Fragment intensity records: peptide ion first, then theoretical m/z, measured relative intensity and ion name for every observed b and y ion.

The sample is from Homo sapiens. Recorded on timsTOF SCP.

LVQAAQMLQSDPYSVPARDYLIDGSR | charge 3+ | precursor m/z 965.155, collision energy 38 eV
319.172 | 71 <y3>
341.218 | 51 <b3>
412.219 | 76 <y7^2>
412.255 | 51 <b4>
434.199 | 40 <y4>
483.293 | 41 <b5>
611.351 | 47 <b6>
631.828 | 100 <y11^2>
724.878 | 42 <y13^2>
742.392 | 50 <b7>
854.936 | 54 <y15^2>
855.476 | 38 <b8>
912.450 | 70 <y16^2>
955.966 | 55 <y17^2>
1019.995 | 44 <y18^2>
1070.566 | 37 <b10>
1076.537 | 82 <y19^2>
1142.057 | 49 <y20^2>
1185.593 | 18 <b11>
1206.087 | 53 <y21^2>
1277.124 | 18 <y23^2>
1341.153 | 14 <y24^2>
1631.810 | 25 <b15>

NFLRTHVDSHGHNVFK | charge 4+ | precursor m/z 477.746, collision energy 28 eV
294.181 | 33 <y2>
322.679 | 100 <y5^2>
385.209 | 32 <b6^2>
393.250 | 51 <y3>
419.720 | 71 <y7^2>
463.236 | 95 <y8^2>
492.257 | 49 <b8^2>
507.293 | 39 <y4>
520.749 | 41 <y9^2>
632.352 | 31 <b5>
632.813 | 54 <b11^2>
638.813 | 53 <y11^2>
644.352 | 36 <y5>
701.342 | 67 <b12^2>
701.373 | 36 <y6>
769.410 | 27 <b6>
925.464 | 17 <y8>

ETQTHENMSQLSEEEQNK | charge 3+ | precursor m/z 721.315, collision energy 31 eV
389.214 | 64 <y3>
486.198 | 60 <b8^2>
518.257 | 61 <y4>
529.714 | 100 <b9^2>
647.299 | 87 <y5>
650.285 | 90 <b11^2>
863.374 | 32 <y7>
1104.517 | 56 <y9>
1186.479 | 50 <b10>

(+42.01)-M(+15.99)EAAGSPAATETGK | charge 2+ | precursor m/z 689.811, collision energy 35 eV
305.182 | 52 <y3>
319.096 | 100 <b2>
390.133 | 42 <b3>
434.225 | 60 <y4>
461.170 | 49 <b4>
518.192 | 43 <b5>
535.272 | 50 <y5>
605.224 | 45 <b6>
606.309 | 34 <y6>
677.346 | 33 <y7>
774.399 | 48 <y8>
861.431 | 23 <y9>
918.453 | 27 <y10>
945.398 | 18 <b10>
989.490 | 80 <y11>
1060.527 | 46 <y12>
1175.489 | 23 <b12>
1189.570 | 34 <y13>

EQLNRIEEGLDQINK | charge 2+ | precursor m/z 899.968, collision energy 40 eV
261.156 | 68 <y2>
374.240 | 22 <y3>
502.298 | 81 <y4>
617.325 | 72 <y5>
641.337 | 34 <b5>
787.431 | 100 <y7>
883.463 | 33 <b7>
916.473 | 53 <y8>
1012.506 | 54 <b8>
1045.516 | 55 <y9>
1182.611 | 61 <b10>

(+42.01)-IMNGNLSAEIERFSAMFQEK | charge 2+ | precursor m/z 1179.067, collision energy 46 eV
401.185 | 81 <b3>
682.323 | 100 <y5>
753.360 | 76 <y6>
772.366 | 19 <b7>
987.460 | 81 <y8>

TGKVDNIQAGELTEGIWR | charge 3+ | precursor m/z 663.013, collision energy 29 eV
308.158 | 59 <b6^2>
361.198 | 50 <y2>
364.701 | 67 <b7^2>
381.201 | 21 <y6^2>
386.240 | 50 <b4>
428.730 | 100 <b8^2>
437.743 | 54 <y7^2>
464.248 | 75 <b9^2>
474.282 | 54 <y3>
492.759 | 38 <b10^2>
501.267 | 54 <b5>
530.775 | 67 <y9^2>
531.304 | 86 <y4>
557.280 | 47 <b11^2>
566.293 | 54 <y10^2>
613.822 | 90 <b12^2>
615.310 | 76 <b6>
630.323 | 42 <y11^2>
660.346 | 60 <y5>
664.346 | 25 <b13^2>
728.394 | 33 <b7>
728.868 | 32 <b14^2>
761.394 | 85 <y6>
813.920 | 87 <b16^2>
856.452 | 44 <b8>
874.478 | 42 <y7>
927.489 | 24 <b9>
984.511 | 11 <b10>
1003.521 | 35 <y8>
1060.542 | 43 <y9>
1113.553 | 45 <b11>
1131.579 | 18 <y10>